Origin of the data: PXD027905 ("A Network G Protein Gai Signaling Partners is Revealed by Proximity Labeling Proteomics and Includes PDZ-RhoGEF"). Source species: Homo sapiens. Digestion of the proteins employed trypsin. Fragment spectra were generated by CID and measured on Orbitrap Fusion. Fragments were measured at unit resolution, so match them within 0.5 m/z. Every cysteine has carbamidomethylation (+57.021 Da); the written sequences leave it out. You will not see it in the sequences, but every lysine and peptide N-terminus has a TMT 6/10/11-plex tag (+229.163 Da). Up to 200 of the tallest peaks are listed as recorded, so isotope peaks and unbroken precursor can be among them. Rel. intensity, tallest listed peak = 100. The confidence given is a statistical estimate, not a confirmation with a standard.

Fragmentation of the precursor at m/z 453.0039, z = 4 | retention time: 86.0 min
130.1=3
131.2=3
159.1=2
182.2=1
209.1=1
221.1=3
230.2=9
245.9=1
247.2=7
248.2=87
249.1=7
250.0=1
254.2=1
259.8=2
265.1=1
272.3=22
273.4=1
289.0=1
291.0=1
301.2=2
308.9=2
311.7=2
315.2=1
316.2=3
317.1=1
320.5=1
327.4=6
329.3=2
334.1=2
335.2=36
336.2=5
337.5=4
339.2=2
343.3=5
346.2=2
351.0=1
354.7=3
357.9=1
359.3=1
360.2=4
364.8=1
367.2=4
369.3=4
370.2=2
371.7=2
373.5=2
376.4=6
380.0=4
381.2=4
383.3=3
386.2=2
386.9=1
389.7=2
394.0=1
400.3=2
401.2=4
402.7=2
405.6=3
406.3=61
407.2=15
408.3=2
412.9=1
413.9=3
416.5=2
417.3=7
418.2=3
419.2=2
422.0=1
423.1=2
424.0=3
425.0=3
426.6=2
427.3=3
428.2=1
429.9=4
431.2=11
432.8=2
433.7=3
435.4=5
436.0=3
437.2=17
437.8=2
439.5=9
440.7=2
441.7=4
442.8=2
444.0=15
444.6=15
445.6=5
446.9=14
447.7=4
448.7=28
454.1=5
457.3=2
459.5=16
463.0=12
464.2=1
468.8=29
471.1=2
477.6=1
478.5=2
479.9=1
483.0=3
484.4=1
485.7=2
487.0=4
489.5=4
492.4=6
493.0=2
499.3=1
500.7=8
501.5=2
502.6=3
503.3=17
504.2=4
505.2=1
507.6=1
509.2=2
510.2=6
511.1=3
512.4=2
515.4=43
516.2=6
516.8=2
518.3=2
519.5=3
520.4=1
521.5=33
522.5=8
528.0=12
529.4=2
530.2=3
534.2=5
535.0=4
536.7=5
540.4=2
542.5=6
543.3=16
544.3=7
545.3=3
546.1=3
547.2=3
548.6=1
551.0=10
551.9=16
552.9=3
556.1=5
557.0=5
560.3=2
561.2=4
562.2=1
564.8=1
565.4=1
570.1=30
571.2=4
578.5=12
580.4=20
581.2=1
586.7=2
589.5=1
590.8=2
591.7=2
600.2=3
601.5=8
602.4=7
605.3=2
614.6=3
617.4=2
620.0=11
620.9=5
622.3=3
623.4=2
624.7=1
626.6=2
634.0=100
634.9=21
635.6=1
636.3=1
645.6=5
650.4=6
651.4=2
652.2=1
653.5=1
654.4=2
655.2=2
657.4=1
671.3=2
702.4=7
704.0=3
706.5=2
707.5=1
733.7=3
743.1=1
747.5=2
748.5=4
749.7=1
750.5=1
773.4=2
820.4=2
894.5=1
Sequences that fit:
1. LTVEFM(+15.99)HYIIAAR (about even)
Peak identities: 515.4: a3; 272.3: y5++ or b3++; 543.3: y5 or b3; 634.0: y10++ or b8++; 448.7: parent-H2O++++